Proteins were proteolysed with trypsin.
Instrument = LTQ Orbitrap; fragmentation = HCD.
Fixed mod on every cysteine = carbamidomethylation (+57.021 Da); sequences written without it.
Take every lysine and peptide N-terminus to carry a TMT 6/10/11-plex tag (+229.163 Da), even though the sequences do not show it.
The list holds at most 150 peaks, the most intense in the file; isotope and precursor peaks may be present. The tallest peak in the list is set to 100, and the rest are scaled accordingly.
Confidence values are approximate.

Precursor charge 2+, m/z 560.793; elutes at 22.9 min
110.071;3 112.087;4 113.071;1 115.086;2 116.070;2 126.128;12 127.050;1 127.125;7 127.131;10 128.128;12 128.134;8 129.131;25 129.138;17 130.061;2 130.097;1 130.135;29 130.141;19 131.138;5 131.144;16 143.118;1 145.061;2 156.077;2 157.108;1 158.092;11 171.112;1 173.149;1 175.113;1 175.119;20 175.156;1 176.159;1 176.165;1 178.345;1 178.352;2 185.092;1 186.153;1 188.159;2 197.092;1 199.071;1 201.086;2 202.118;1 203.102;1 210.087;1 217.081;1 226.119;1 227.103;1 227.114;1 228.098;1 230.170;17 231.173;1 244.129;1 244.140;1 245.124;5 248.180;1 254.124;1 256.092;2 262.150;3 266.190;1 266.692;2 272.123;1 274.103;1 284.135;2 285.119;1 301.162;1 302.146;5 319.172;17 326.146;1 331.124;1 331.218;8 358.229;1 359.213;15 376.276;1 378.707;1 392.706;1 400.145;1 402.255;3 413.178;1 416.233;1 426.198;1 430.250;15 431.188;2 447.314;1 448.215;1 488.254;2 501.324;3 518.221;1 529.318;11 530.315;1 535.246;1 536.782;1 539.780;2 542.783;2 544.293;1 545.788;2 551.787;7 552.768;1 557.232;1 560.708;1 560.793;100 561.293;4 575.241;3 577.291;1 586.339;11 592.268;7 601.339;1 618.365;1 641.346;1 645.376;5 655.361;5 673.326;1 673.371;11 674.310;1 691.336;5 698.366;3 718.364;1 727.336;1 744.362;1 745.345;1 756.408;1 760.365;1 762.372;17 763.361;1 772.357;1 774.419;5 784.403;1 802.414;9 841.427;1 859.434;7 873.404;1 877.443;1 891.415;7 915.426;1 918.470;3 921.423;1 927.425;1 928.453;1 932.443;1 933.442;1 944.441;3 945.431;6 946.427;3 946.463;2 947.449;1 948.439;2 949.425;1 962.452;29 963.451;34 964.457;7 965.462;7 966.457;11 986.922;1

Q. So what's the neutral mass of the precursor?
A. M = (m/z − 1.00728) × 2 = 1119.571 Da.

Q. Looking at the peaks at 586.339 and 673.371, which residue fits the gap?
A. The separation is 87.032, consistent with serine (S) at residue mass 87.032.

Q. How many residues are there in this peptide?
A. A total of 9 residues.

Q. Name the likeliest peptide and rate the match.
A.
  EAVGSEGSR: 99%

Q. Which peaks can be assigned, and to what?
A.
precursor^2: 560.793
reporter ion: 130.135
reporter ion: 129.131
y1: 175.119
reporter ion: 130.141
whole tag: 230.170
reporter ion: 129.138
y8: 762.372
y3: 319.172
reporter ion: 131.144
b2: 430.250
b1: 359.213
reporter ion: 126.128
reporter ion: 128.128
y1-NH3: 158.092
b4: 586.339
b3: 529.318
b5: 673.371
reporter ion: 127.131
b6: 802.414
a1: 331.218
reporter ion: 128.134
b7: 859.434
y6: 592.268
precursor-H2O^2: 551.787
reporter ion: 127.125
y2-NH3: 245.124
reporter ion: 131.138
y7: 691.336
a6: 774.419
a5: 645.376
y3-NH3: 302.146
b5-H2O: 655.361
immonium R-NH3: 112.087
precursor^2+i: 561.293
y2: 262.150
a2: 402.255
y6-NH3: 575.241
a3: 501.324
a8: 918.470
y4-NH3: 431.188
GSE-H2O internal: 256.092
GS internal: 145.061
b8: 946.463
b6-H2O: 784.403
GSE internal: 274.103
y8-NH3: 745.345
SE internal: 217.081
y5: 535.246
y3-H2O: 301.162
SE-H2O internal: 199.071
y7-NH3: 674.310
y4: 448.215
b7-H2O: 841.427
y8-H2O: 744.362
b8-H2O: 928.453
AV-CO internal: 143.118
y5-NH3: 518.221
y7-H2O: 673.326
GS-H2O internal: 127.050
y1-H2O: 157.108
AV internal: 171.112
y2-H2O: 244.140
GSEG internal: 331.124
VGS internal: 244.129
whole tag+i: 231.173
VGS-H2O internal: 226.119